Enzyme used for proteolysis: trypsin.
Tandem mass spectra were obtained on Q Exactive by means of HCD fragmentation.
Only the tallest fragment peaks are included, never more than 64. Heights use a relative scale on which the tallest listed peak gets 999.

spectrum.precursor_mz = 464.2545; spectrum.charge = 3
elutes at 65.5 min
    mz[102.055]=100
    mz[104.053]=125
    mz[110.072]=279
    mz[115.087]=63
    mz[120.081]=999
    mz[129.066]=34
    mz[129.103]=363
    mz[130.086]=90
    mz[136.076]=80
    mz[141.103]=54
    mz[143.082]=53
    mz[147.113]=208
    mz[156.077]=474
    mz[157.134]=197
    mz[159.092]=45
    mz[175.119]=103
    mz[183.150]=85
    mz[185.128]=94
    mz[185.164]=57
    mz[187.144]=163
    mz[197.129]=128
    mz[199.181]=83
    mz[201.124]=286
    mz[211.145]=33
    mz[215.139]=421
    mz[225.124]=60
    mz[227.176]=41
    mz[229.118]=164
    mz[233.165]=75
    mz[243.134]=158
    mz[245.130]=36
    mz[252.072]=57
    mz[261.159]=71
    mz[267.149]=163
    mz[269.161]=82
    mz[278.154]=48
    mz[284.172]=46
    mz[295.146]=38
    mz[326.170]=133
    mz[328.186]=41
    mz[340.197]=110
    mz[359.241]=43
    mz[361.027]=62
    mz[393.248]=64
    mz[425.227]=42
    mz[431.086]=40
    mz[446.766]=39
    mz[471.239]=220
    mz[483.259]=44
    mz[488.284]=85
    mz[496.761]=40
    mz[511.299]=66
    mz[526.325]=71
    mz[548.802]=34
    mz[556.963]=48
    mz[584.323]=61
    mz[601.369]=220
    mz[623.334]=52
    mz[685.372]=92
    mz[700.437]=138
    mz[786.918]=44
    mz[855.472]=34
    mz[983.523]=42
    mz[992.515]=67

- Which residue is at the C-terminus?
  Lysine [K].

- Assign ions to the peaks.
  imm(F) at 120.081, y1-H2O at 129.103, imm(H) at 110.072, y1 at 147.113, a2 at 267.149, imm(E) at 102.055, y1-NH3 at 130.086, y4 at 511.299, y2 at 284.172, y8-H2O(2+) at 483.259, y8 at 983.523, b2 at 295.146, y9(2+) at 548.802

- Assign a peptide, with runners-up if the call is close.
  FFLEETLVQHK [very high]
Further peaks fit a co-eluting peptide: DLVIEALR [z=2] - y1 at 175.119, b2 at 229.118, b3 at 328.186, y3 at 359.241, y4 at 488.284, y5 at 601.369, y6 at 700.437